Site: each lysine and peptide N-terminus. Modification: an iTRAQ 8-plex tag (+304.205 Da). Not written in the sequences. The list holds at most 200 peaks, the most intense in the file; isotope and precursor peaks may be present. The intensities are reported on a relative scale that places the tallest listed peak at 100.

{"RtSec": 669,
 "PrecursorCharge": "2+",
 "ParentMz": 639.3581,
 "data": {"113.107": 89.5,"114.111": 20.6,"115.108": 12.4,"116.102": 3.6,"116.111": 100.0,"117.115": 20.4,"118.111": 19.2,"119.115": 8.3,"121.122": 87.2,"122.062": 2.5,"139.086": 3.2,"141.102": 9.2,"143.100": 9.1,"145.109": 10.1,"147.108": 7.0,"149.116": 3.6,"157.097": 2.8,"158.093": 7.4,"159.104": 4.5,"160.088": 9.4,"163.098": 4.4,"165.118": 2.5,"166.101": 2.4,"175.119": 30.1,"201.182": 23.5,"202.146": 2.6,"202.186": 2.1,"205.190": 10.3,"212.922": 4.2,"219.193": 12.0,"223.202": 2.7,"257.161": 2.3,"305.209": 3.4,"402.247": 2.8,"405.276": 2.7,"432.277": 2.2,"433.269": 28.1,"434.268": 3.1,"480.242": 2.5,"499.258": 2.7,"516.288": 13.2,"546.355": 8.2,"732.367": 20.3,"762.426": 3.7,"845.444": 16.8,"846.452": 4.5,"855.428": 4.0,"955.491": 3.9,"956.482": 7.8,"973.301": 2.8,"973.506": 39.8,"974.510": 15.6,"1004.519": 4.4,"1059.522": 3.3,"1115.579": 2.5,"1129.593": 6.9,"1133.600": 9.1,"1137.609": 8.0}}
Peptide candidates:
  QLSENQVR	99%
Modifications: only the fixed ones
Monoisotopic mass: 1276.7042 Da
Cleavages seen: 6 of 7
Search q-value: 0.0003
Residues the ladder does not order: S3-E4
Ion assignments: 175.119 -> y1 +R, 402.247 -> y3 +QV, 516.288 -> y4 +N, 732.367 -> y6 +SE, 845.444 -> y7 +L, 433.269 -> b1 +Q, 546.355 -> b2 +L, 762.426 -> b4 +SE, 1004.519 -> b6 +NQ, 158.093 -> y1-NH3, 257.161 -> y2-NH3, 499.258 -> y4-NH3, 405.276 -> a1, 113.107 -> reporter, 114.111 -> reporter, 115.108 -> reporter, 116.102 -> reporter, 116.111 -> reporter, 117.115 -> reporter, 118.111 -> reporter, 119.115 -> reporter, 121.122 -> reporter, 846.452 -> y7 isotope

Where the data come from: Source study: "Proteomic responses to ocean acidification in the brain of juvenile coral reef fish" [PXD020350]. Organism: Acanthochromis polyacanthus. Sample conditions: material: whole brain; time: juvenile, 5 weeks old; extract: protein, tryptic peptides, SCX fractionated; mixed channels: control and elevated CO2 (short-term, long-term, inter-generational) for sensitive and tolerant parental phenotypes. The proteins were cleaved with trypsin. MS instrument: Q Exactive HF.